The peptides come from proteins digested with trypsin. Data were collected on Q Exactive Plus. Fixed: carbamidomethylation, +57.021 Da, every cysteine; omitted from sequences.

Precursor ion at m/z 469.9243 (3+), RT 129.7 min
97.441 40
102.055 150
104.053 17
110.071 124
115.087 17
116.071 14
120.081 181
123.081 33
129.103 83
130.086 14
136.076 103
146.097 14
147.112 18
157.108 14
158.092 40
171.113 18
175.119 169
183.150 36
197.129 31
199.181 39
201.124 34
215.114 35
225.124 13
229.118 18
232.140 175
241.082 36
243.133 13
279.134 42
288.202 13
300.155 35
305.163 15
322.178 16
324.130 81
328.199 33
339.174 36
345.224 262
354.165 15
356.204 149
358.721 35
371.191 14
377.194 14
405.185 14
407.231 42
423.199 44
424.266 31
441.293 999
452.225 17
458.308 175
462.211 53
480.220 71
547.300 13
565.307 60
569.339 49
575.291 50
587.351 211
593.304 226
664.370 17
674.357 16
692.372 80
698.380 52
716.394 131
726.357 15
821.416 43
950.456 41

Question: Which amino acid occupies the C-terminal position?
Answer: Arginine (R).

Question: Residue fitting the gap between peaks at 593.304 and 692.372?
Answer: The match is valine (V): gap 99.068, residue mass 99.068.

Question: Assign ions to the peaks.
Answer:
- 102.055: a1
- 110.071: immonium H
- 157.108: y1-H2O
- 158.092: y1-NH3
- 171.113: internal-GL
- 175.119: y1
- 201.124: internal-VQ(deam)-CO
- 215.114: y2-NH3
- 225.124: internal-EL-H2O
- 229.118: internal-VQ(deam)
- 232.140: y2
- 243.133: internal-EL
- 324.130: b3
- 328.199: y3-NH3
- 345.224: y3
- 405.185: b4-H2O
- 423.199: b4
- 452.225: a5
- 458.308: y4
- 462.211: b5-H2O
- 480.220: b5
- 565.307: a6
- 569.339: y5-H2O
- 575.291: b6-H2O
- 587.351: y5
- 593.304: b6
- 674.357: b7-H2O
- 692.372: b7
- 698.380: y6-H2O
- 716.394: y6
- 821.416: b8
- 950.456: b9

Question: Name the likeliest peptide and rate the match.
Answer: EGHVGLVQ(deam)ELLGR [99%]

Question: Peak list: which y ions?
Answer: y1, y2, y3, y4, y5 and y6.

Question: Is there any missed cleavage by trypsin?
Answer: There are none.

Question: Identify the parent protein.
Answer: Ankyrin-2 (Ank2, Q8C8R3), residues 74 to 86.

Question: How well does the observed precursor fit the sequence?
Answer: Error in ppm: -0.5 (calculated m/z 469.9245).